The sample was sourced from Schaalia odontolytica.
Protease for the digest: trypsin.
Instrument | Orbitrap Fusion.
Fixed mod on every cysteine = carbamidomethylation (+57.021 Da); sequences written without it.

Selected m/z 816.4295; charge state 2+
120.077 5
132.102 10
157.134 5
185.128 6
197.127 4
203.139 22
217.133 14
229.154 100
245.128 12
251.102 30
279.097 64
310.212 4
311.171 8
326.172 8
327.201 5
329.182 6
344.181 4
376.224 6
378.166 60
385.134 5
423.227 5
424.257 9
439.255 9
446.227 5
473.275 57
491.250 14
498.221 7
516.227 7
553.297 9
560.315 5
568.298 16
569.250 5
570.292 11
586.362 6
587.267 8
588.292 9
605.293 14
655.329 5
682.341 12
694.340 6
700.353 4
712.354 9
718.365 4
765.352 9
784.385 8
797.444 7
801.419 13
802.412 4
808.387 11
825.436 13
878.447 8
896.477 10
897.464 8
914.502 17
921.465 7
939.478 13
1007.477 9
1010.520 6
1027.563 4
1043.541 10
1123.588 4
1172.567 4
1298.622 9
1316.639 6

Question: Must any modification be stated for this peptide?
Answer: Nope.

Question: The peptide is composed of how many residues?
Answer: Number of residues: 15.

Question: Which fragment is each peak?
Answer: 132.10 = y1 +L; 203.14 = y2 +A; 718.37 = y7; 1027.56 = y10 +PVI; 279.10 = b2 +DY; 378.17 = b3 +V; 491.25 = b4 +I; 605.29 = b5 +N; 801.42 = b7 +PV; 914.50 = b8 +I; 1043.54 = b9 +E; 1316.64 = b12 +ESG; 185.13 = y2-H2O; 700.35 = y7-H2O; 784.39 = b7-NH3; 897.46 = b8-NH3; 1298.62 = b12-H2O; 251.10 = a2; 310.21 = int PVI; 311.17 = int NPV; 327.20 = int VIN; 329.18 = int SGLA; 376.22 = int YVI; 424.26 = int VINP; 439.26 = int PVIE; 568.30 = int PVIEE; 655.33 = int PVIEES

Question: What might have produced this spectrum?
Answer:
1) DYVINPVIEESGLAL | almost certain

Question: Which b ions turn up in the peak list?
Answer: b2, b3, b4, b5, b7, b8, b9 and b12.

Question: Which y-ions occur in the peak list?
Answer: y1, y2, y7 and y10.